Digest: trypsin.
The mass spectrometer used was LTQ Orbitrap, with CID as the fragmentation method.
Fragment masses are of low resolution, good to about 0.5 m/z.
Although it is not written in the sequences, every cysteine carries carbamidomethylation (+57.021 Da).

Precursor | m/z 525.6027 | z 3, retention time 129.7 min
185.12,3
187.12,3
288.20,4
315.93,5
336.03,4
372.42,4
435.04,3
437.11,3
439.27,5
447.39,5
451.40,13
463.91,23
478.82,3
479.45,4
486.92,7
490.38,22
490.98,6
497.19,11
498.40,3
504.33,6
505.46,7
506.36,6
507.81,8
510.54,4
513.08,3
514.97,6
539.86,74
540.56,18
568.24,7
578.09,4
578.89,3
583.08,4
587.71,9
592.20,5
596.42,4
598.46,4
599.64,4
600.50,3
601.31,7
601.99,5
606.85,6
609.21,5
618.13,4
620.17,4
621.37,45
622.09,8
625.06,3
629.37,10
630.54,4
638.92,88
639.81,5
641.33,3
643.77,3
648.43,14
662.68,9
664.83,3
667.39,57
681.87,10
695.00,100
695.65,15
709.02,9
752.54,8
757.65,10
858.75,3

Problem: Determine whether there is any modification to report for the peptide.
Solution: No modifications to list.

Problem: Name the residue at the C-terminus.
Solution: K (lysine).

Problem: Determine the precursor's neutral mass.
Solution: The expression (m/z − 1.00728) × 3 evaluates to 1573.786 Da.

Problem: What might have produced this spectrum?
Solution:
1) ADFYVSFDNKAIGK - 99%

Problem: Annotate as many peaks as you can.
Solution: {"y12+++": 463.91, "y9++": 490.38, "b4": 497.19, "y10++": 539.86, "y11++": 621.37, "y12++": 695.00, "y13++": 752.54}

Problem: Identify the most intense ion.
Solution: The signal at m/z 695.00 is annotated y12++: the last 12 residues (FYVSFDNKAIGK), charge 2+.

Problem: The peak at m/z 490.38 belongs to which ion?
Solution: At m/z 490.38 the ion is y9++, which denotes the last 9 residues (SFDNKAIGK), charge 2+.

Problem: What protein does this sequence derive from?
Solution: Sugar ABC transporter substrate-binding protein (E0H31_30795, A0A8G2MPV3, Rhizobium leguminosarum), residues 130 to 143 (not unique: other genes encoding it, 1).

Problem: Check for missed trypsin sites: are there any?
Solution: Number missed: 1, directly after K10.